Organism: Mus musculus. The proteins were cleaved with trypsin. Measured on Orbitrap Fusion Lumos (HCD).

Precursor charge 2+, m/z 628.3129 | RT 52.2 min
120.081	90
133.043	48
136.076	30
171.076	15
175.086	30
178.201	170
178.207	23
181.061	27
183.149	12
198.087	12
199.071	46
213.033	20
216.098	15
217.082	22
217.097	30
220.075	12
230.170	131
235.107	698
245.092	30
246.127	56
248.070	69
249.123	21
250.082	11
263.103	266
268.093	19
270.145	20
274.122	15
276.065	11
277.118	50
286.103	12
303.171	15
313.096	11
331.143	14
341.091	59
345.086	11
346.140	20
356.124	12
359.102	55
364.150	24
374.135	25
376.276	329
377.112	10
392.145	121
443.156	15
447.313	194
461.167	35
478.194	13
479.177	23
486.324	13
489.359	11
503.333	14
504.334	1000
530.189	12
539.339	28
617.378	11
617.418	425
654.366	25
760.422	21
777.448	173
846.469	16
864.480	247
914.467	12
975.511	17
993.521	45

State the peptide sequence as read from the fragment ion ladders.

A neutral mass of 1254.611 Da follows from the precursor at m/z 628.3129 with charge 2+.

In the y series, reading runs from the C-terminus and begins at water plus a proton (19.018):
y1 376.276: +357.258 = K(+229.16)
y2 447.313: +71.037 = A
y3 504.334: +57.021 = G
y4 617.418: +113.084 = L/I
y5 777.448: +160.030 = C(+57.02)
y6 864.480: +87.032 = S
y7 993.521: +129.041 = E
Mass difference, last y ion to MH+: 262.10 = possibly D + F, or M + M

In the b series, reading runs from the N-terminus and begins at a proton (1.007):
b2 263.103: +262.096 = possibly D + F, or M + M
b3 392.145: +129.042 = E
b4 479.177: +87.032 = S

What the steps support is (262.096 Da)ESC[Carbamidomethyl]LGAK[TMT6plex]; they leave the rest open. I and L are not distinguished.

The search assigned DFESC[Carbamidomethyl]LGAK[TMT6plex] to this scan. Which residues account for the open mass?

DF accounts for the 262.096 gap (calc. 262.095).
Total: 1254.612 Da calculated, 1254.611 Da from the precursor.

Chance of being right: 99%
Peak annotations:
ion	m/z
immonium F	120.08
immonium C(cam)	133.04
internal ES-H2O	199.07
internal ES	217.08
internal SC[Carbamidomethyl]-CO	220.08
tag ion	230.17
a2	235.11
b2-H2O	245.09
internal C[Carbamidomethyl]L-CO	246.13
internal SC[Carbamidomethyl]	248.07
internal FE-CO	249.12
b2	263.10
internal C[Carbamidomethyl]L	274.12
internal FE	277.12
internal C[Carbamidomethyl]LG	331.14
internal ESC[Carbamidomethyl]-H2O	359.10
a3	364.15
b3-H2O	374.14
y1	376.28
internal ESC[Carbamidomethyl]	377.11
b3	392.15
y2	447.31
b4-H2O	461.17
b4	479.18
y3-H2O	486.32
y3	504.33
y4	617.42
y5-NH3	760.42
y5	777.45
y6-H2O	846.47
y6	864.48
y7-H2O	975.51
y7	993.52